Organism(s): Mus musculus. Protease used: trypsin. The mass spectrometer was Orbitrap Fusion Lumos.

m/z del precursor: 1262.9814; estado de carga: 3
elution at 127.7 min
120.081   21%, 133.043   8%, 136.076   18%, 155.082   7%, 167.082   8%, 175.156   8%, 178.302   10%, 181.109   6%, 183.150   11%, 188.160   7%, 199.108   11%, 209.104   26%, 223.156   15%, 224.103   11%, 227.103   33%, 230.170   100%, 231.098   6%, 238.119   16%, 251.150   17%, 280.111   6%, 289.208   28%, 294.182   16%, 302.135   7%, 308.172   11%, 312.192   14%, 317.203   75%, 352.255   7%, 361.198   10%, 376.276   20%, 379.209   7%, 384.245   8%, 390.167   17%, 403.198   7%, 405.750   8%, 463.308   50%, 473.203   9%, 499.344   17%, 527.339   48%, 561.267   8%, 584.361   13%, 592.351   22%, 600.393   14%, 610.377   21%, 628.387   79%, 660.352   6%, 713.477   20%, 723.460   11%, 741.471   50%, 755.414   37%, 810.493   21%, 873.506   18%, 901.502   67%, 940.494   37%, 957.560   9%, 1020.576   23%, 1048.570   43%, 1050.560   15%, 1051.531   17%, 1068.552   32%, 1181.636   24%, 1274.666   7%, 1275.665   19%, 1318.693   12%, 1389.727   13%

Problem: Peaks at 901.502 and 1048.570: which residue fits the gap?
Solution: A residue mass of 147.068, that of phenylalanine (F), matches the observed gap of 147.068.

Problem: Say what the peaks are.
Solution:
* 120.081 = Imm-F
* 133.043 = Imm-C(cam)
* 136.076 = Imm-Y
* 155.082 = internal-GP
* 181.109 = internal-AH-CO
* 199.108 = internal-PE-CO
* 209.104 = internal-AH
* 223.156 = internal-HI-CO
* 227.103 = internal-PE
* 230.170 = tag ion
* 231.098 = internal-TE
* 251.150 = internal-HI
* 289.208 = a1
* 294.182 = internal-PLT-H2O
* 302.135 = internal-TEA
* 308.172 = internal-VAH
* 312.192 = internal-PLT
* 317.203 = b1
* 376.276 = y1
* 379.209 = internal-HIQ
* 390.167 = internal-PEY
* 403.198 = internal-PSAF
* 463.308 = y2
* 499.344 = a3
* 527.339 = b3
* 592.351 = y3
* 600.393 = a4
* 610.377 = b4-H2O
* 628.387 = b4
* 713.477 = a5
* 723.460 = b5-H2O
* 741.471 = b5
* 755.414 = y4
* 873.506 = a6
* 901.502 = b6
* 940.494 = y6
* 1020.576 = a7
* 1048.570 = b7
* 1051.531 = y7-NH3
* 1068.552 = y7
* 1181.636 = y8
* 1274.666 = b9
* 1318.693 = y9
* 1389.727 = y10

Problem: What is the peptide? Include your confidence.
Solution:
1) [TMT6plex]-SPLTIC[Carbamidomethyl]FPEYTGPSAFTEAVAHIQGQYESK[TMT6plex]	99%

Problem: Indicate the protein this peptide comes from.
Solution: Isoform Alpha-2 of Guanine nucleotide-binding protein G(o) subunit alpha (Gnao1, P18872-2), residues 282 to 311.

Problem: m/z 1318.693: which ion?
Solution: m/z 1318.693 represents y9, namely the last 9 residues (HIQGQYESK), charge 1+.

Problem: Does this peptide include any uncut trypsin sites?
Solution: None were missed.

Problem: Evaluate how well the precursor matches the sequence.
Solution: A theoretical m/z of 1262.9745 puts the error at +5.5 ppm.